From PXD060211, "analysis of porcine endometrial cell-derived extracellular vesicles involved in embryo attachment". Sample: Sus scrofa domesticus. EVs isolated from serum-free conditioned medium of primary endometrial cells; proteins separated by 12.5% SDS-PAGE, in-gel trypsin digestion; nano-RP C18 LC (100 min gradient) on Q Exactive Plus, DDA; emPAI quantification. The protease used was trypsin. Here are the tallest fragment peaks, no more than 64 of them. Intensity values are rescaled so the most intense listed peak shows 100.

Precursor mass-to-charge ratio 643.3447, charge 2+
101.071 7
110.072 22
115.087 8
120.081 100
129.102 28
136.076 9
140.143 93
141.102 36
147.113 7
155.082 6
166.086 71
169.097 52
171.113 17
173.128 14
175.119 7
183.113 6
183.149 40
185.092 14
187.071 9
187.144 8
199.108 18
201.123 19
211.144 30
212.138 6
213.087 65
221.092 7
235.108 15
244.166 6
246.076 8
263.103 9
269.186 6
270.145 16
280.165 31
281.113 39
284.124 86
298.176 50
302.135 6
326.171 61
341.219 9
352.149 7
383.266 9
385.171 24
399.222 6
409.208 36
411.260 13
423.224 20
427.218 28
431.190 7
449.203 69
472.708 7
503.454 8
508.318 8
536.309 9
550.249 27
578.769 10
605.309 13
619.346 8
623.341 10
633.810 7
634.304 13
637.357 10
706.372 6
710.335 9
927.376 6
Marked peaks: 166.09 is y1 +F, 281.11 is y2 +D, 352.15 is y3 +A, 449.20 is y4 +P, 550.25 is y5 +T, 201.12 is b2 +IS, 298.18 is b3 +P, 411.26 is b4 +L, 508.32 is b5 +P, 623.34 is b6 +D, 263.10 is y2-18, 431.19 is y4-18, 183.11 is b2-18, 280.17 is b3-18, 173.13 is a2, 383.27 is a4, 270.15 is TPA internal, 284.12 is PAD internal, 326.17 is LPD internal, 385.17 is TPAD internal, 423.22 is PLPD internal, 427.22 is PDIT internal, 536.31 is PLPDI internal, 637.36 is PLPDIT internal, 120.08 is Imm-F
Top hit: ISPLPDITPADF [90%]
Modifications: none; Mass error: +11.4 ppm; Bonds covered: 10 of 11; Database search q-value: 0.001; Precursor neutral mass: 1284.675 Da; Specificity: one end was not made by the enzyme; Order not fixed by the main ion series: I1-S2